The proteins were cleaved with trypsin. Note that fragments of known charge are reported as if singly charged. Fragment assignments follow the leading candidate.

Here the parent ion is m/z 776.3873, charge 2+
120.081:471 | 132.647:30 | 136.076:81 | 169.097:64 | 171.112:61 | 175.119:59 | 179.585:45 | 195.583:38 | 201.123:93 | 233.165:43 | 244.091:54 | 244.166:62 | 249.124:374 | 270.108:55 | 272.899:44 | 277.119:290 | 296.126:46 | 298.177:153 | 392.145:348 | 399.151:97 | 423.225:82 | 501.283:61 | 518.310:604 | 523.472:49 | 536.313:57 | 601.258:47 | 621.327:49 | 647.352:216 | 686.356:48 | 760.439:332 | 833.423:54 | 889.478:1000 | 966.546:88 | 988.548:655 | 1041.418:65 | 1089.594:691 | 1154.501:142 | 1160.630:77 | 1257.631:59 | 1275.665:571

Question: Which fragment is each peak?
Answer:
175.119,y1
518.310,y4
647.352,y5
760.439,y6
889.478,y7
988.548,y8
1089.594,y9
1160.630,y10
1275.665,y11
277.119,b2
392.145,b3
501.283,y4-NH3
249.124,a2
201.123,int. TV
120.081,immonium F

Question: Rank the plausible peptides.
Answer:
#1 FEDATVELEPFVR: 99%